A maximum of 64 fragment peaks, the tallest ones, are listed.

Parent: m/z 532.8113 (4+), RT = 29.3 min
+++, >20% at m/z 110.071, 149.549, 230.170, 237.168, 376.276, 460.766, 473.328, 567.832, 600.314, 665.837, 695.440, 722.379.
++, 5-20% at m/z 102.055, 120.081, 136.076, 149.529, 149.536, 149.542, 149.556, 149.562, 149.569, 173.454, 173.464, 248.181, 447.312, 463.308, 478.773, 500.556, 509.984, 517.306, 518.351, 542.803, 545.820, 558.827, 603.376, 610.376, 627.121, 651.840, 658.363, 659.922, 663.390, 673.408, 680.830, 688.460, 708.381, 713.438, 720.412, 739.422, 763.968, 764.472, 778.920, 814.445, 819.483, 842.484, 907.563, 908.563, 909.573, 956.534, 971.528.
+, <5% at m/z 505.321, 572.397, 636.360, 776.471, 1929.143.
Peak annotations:
y1+ +K(tmt) 376.276
y2+ +P 473.328
y2++ 237.168
y3+ +V 572.397
b4+ 720.412
b5+ +V 819.483
b6+ +H 956.534
b6++ 478.773
b7++ +Q 542.803
b8++ +D 600.314
b9++ +M 665.837
b10++ +I 722.379
b11++ +L 778.920
immonium E 102.055
immonium H 110.071
immonium F 120.081
intact tag 230.170
Likeliest peptide: (tmt)-ETFLVHQDMILVPK(tmt)
Est. probability: 99%
Molecular formula: C93[13C]8H164N20[15N]2O25S
Theoretical neutral mass: 2127.2168 Da
Bonds covered: 10 of 13
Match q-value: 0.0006

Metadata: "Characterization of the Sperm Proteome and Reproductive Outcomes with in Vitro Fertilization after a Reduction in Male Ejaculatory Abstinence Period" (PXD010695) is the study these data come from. Derived from Homo sapiens. Experimental condition: material: sperm from semen; clinical group: normal. Protein cleavage by trypsin. The instrument in this experiment was Orbitrap Fusion; ions were fragmented by HCD.